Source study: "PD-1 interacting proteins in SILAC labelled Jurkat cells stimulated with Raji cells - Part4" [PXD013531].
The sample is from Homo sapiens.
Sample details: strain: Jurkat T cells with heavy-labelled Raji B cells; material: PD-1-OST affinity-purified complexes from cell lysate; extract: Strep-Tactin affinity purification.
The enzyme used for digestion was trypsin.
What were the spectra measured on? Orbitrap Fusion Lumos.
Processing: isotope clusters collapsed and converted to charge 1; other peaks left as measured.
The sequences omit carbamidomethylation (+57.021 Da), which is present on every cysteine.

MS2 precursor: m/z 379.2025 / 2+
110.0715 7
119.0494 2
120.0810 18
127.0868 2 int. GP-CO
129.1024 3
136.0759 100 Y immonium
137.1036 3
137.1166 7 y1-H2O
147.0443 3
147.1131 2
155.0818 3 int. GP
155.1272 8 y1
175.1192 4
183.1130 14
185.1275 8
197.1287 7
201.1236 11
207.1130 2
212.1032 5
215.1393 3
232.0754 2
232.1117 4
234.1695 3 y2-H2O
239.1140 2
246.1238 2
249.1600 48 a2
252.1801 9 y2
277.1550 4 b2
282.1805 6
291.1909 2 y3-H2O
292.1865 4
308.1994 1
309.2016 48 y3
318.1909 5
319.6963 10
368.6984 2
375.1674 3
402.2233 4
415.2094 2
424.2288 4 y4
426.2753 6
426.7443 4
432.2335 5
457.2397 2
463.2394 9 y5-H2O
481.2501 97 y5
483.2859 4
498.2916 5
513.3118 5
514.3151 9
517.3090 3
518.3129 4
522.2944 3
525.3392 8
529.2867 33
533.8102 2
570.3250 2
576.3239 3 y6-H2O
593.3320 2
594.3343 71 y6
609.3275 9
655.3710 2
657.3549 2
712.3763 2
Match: YLGDGPK[Label:13C(6)15N(2)] - 99%
Precursor error: +0.9 ppm
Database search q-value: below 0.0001
Source protein: 26S proteasome regulatory subunit 4 (PSMC1, P62191)
Organism: Homo sapiens
Measured neutral mass: 756.390 Da
Order not fixed by the main ion series: none